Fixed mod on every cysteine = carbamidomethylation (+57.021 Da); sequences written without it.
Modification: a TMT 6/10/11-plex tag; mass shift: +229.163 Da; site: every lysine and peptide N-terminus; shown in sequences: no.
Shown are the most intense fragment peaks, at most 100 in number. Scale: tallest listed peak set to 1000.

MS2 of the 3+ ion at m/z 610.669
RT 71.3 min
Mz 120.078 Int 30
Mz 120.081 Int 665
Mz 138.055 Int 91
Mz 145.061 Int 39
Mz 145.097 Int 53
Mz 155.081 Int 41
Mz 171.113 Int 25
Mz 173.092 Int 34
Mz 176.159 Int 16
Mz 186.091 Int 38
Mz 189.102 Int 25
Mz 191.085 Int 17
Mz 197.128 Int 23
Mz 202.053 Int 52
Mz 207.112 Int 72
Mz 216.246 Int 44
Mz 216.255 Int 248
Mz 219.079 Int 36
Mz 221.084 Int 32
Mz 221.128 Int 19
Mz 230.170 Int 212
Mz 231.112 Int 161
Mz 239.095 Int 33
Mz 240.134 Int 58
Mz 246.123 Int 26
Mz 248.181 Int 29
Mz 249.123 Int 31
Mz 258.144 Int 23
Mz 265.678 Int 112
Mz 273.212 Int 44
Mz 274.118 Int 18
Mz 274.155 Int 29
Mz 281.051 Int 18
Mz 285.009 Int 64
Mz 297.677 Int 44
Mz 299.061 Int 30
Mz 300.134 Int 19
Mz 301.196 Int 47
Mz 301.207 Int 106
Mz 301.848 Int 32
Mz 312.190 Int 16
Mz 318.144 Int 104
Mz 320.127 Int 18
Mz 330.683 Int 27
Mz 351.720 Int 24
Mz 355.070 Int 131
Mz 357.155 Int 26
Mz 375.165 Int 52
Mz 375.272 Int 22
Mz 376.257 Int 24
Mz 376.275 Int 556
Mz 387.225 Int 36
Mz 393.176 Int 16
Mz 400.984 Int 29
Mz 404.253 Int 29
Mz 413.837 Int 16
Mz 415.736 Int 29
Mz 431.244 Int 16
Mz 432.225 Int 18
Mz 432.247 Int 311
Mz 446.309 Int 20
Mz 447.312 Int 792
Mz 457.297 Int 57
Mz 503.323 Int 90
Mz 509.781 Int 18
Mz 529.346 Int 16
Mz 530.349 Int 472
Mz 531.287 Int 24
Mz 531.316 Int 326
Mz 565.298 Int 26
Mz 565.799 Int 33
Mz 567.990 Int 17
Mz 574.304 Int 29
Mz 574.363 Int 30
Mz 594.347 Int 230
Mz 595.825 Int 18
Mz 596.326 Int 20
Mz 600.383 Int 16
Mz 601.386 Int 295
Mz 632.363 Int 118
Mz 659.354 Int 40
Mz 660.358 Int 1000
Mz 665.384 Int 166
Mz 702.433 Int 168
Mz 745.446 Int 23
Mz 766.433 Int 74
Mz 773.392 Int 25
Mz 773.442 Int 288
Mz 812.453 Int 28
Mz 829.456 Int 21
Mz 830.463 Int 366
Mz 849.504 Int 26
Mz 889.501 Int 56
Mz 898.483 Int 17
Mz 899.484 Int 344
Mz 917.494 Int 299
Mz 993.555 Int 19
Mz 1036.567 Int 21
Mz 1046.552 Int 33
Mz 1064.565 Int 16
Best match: AMVELGSFTAM[Oxidation]AK
Confidence: confident
Modifications: oxidation on M11
Molecular formula: C75[13C]8H138N16[15N]2O23S2
Calculated mass: 1828.9833 Da
Intensity explained: 80%
Bond coverage: 12 of 12
Source protein: Hemocyanin type 1 (A0A7R6RYX0)
Protein positions: 3361-3373
Precursor neutral mass: 1828.985 Da
Peak labels:
  120.081 Imm-F
  145.061 internal GS
  145.097 internal TA-CO
  155.081 internal TA-H2O
  171.113 internal LG
  173.092 internal TA
  191.085 internal AM[Oxidation]-CO
  219.079 internal AM[Oxidation]
  221.128 internal FT-CO
  230.170 intact tag
  231.112 internal FT-H2O
  240.134 internal LGS-H2O
  249.123 internal FT
  258.144 internal LGS
  265.678 y3-CH4SO^2+
  273.212 a1
  297.677 y3^2+
  301.207 b1
  320.127 internal TAM[Oxidation]
  376.275 y1
  393.176 internal GSFT
  404.253 a2
  432.247 b2
  447.312 y2
  503.323 a3
  530.349 y3-CH4SO
  531.316 b3
  594.347 y3
  601.386 y4-CH4SO
  632.363 a4
  660.358 b4
  665.384 y4
  702.433 y5-CH4SO
  745.446 a5
  766.433 y5
  773.442 b5
  812.453 b6-H2O
  830.463 b6
  849.504 y6-CH4SO
  889.501 a7
  899.484 b7-H2O
  917.494 b7
  993.555 y8-CH4SO
  1036.567 a8
  1046.552 b8-H2O
  1064.565 b8

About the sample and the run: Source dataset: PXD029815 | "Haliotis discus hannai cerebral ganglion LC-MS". Origin (species): Haliotis discus hannai. Conditions of this sample: run type: fraction series; material: cerebral ganglion; time of day: 00:00 (group D) and 12:00 (group L) mixed in TMT set. Digestion was done with trypsin. Precursors were fragmented using HCD; instrument: LTQ FT.